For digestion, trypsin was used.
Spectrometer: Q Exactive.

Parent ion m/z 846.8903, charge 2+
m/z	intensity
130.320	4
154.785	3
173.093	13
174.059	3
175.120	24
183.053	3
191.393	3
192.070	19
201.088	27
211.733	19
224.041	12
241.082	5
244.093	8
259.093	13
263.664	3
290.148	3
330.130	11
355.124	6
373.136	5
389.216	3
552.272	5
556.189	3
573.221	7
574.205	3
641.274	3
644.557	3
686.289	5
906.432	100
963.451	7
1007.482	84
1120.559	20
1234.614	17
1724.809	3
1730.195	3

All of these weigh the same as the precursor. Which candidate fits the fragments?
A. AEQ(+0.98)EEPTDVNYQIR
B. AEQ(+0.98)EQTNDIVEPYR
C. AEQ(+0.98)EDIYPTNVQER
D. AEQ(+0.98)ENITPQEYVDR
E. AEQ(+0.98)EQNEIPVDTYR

(D)
For the b and y ions, the match counts are 4 for A, 4 for B, 5 for C, 12 for D and 4 for E.

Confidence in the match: 0.99
Interpreted peaks: a2 173.093 | y1 175.120 | b2 201.088 | EQ(+0.98)-H2O internal 241.082 | EN internal 244.093 | EQ(+0.98) internal 259.093 | y2 290.148 | b3 330.130 | Q(+0.98)EN-H2O internal 355.124 | Q(+0.98)EN internal 373.136 | y3 389.216 | y4 552.272 | b5-NH3 556.189 | b5 573.221 | b6 686.289 | y7 906.432 | y8 1007.482 | y9 1120.559 | y10 1234.614